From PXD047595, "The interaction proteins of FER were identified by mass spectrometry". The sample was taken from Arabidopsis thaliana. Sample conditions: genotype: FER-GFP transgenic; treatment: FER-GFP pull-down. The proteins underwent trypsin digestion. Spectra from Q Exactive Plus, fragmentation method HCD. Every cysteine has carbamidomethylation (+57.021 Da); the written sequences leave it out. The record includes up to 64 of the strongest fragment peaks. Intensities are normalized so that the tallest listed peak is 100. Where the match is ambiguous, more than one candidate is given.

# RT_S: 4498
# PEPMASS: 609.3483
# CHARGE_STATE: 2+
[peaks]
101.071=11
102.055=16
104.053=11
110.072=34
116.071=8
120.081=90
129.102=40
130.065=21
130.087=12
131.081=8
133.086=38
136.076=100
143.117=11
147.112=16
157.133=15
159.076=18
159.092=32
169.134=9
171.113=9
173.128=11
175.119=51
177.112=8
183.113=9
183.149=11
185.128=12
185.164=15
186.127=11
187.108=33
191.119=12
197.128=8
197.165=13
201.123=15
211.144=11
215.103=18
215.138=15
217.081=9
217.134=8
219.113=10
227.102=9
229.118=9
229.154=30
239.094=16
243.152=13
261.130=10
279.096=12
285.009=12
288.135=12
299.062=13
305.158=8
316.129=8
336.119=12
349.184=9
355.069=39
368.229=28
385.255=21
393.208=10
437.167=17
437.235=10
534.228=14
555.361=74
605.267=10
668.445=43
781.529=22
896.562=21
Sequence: TGYDLIGLPLR
P(correct): 0.99
Calculated mass: 1216.6816 Da
Precursor mass error: +0.4 ppm
Matched intensity: 33%
Bonds covered: 7 of 10
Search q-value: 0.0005
Peptide ends: one end was not made by the enzyme
Marked peaks:
131.081: a2+
136.076: immonium Y
159.076: b2+
175.119: y1+
336.119: int. GYD
368.229: y3-NH3+
385.255: y3+
437.167: b4+
555.361: y5+
668.445: y6+
781.529: y7+
896.562: y8+